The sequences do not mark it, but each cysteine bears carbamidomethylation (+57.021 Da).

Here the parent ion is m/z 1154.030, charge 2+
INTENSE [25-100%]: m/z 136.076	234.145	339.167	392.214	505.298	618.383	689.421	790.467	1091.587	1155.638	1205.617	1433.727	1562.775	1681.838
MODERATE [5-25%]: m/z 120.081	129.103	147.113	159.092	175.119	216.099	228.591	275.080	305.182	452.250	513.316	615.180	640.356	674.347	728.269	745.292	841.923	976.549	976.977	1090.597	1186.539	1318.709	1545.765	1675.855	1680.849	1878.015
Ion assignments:
147.11	y1
234.15	y2
305.18	y3
392.21	y4
505.30	y5
618.38	y6
689.42	y7
790.47	y8
976.55	y9
1090.60	y10
1205.62	y11
1318.71	y12
1433.73	y13
1562.78	y14
1675.86	y15
745.29	b7
129.10	y1-H2O
615.18	b6-NH3
728.27	b7-NH3
216.10	a3
275.08	int. NC
159.09	immonium W
Likeliest peptide: N(deam)GANCNLEDLDNWTALISASK
Posterior probability: 80%
Runners-up: NGAN(deam)CNLEDLDNWTALISASK (confidence 15%)
Neutral mass: 2306.045 Da

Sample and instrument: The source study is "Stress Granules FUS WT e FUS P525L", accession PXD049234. Species: Homo sapiens. Sample details: material: stress granule immunoprecipitate; genotype: FUS wild type; treatment: anti-GFP pull-down (GFP-G3BP1); stress: sodium arsenite 0.5 mM. Digestion protease: trypsin. Instrument = Orbitrap Exploris 480; fragmentation = HCD.